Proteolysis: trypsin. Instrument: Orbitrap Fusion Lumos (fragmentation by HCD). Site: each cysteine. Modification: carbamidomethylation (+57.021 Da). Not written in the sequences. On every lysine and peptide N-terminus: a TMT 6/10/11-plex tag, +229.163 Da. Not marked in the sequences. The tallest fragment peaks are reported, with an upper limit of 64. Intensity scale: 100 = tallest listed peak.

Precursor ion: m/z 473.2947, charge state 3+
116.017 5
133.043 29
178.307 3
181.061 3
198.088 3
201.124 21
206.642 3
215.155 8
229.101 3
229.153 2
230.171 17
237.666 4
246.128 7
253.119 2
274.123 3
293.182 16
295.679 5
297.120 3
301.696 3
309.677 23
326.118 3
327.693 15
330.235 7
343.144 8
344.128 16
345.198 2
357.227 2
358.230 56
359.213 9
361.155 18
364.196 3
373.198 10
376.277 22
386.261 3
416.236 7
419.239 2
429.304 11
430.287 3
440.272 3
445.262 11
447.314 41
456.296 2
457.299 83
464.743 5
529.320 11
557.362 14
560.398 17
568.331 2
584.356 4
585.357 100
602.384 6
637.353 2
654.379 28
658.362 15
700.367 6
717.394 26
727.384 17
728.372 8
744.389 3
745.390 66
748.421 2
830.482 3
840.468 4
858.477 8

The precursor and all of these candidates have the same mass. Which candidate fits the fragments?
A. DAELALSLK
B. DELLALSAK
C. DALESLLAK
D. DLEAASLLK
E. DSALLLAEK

Option C: DALESLLAK. Matched fragment ions of the b and y series: 4 for A, 3 for B, 9 for C, 3 for D and 2 for E.

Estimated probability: 0.99
Explained peaks: 230.17 -> cleaved tag | 345.20 -> b1 | 376.28 -> y1 | 416.24 -> b2 | 429.30 -> y2-H2O | 430.29 -> y2-NH3 | 447.31 -> y2 | 529.32 -> b3 | 560.40 -> y3 | 658.36 -> b4 | 727.38 -> b5-H2O | 745.39 -> b5 | 830.48 -> a6 | 840.47 -> b6-H2O | 858.48 -> b6